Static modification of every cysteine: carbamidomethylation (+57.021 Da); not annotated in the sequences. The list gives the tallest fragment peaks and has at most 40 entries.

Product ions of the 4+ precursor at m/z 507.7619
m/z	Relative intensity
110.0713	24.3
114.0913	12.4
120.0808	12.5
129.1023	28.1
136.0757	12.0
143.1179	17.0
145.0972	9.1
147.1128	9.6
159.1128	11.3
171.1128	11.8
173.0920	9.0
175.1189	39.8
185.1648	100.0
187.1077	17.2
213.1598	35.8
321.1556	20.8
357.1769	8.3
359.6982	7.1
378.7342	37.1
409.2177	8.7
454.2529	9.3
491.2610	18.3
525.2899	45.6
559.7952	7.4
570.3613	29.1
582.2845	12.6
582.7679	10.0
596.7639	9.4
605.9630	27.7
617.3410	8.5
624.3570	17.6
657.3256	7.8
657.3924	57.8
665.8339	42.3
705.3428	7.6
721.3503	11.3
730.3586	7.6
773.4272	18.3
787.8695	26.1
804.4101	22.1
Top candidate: LVAGLDEPDKDNHVAAHAR (confidence 99%)
Elemental formula: C86H138N28O29
Error: +0.0 ppm
Matched intensity: 55%
Backbone bonds with an ion: 10 of 18
Precursor neutral mass: 2027.018 Da
Residues whose order the peaks leave open: L1-V2, G4-L5, P8-D9, K10-H13, A16-A18
Labelled peaks: 110.0713: immonium H, 143.1179: int(VA-CO), 171.1128: int(VA), 175.1189: y1, 185.1648: a2, 213.1598: b2, 357.1769: int(AGLD), 454.2529: y4, 525.2899: y5, 559.7952: y10^2, 582.2845: y16^3, 605.9630: y17^3, 624.3570: y6, 657.3256: y12-NH3^2, 665.8339: y12^2, 721.3503: y13-H2O^2, 730.3586: y13^2, 787.8695: y14^2

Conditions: Proteins were cut into peptides with trypsin. Fragment spectra were generated by HCD and measured on Orbitrap Exploris 480.